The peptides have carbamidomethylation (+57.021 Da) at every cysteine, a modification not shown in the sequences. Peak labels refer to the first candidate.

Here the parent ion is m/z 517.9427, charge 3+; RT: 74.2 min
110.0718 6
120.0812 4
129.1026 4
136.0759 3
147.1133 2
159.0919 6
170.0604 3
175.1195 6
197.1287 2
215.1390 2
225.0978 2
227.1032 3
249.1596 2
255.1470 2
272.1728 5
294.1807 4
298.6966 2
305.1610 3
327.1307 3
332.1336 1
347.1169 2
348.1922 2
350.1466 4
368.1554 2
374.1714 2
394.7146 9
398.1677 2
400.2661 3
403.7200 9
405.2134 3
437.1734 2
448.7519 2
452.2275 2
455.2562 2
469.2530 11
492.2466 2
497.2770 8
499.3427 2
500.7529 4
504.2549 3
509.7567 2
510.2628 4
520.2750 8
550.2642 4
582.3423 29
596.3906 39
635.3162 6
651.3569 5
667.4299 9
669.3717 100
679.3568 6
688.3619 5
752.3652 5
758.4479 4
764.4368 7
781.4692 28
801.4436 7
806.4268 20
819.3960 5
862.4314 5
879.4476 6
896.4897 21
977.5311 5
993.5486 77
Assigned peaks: 175.12 -> y1 +R | 272.17 -> y2 +P | 400.27 -> y3 +K | 499.34 -> y4 +V | 596.39 -> y5 +P | 298.70 -> y5^2 | 667.43 -> y6 +A | 781.47 -> y7 +N | 896.49 -> y8 +D | 448.75 -> y8^2 | 993.55 -> y9 +P | 497.28 -> y9^2 | 255.15 -> y2-NH3 | 764.44 -> y7-NH3 | 327.13 -> internal-PDN | 398.17 -> internal-PDNA | 159.09 -> Imm-W
Top hit: VLWCPDNAPVKPR
Conf.: 0.99
PTMs: only the fixed ones | Calculated mass: 1550.8028 Da | Protein's organism: Toxoplasma gondii | Observed mass: 1550.806 Da | Peptide ends: one end was not made by the enzyme | Order not fixed by the main ion series: V1-C4

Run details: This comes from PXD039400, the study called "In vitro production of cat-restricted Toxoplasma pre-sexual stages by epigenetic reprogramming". The study covers Homo sapiens and Toxoplasma gondii RH. Sample conditions: strain: RH AP2XII-1 mAID / AP2XI-2 mAID; material: infected human foreskin fibroblast cells; genotype: AP2XII-1 and AP2XI-2 conditional double knockdown (auxin-inducible degron); treatment: indole-3-acetic acid (AP2 depletion); time: 48 h; medium: DMEM with 10% fetal bovine serum. Protein digestion was performed with trypsin. Instrument for these spectra: Q Exactive HF.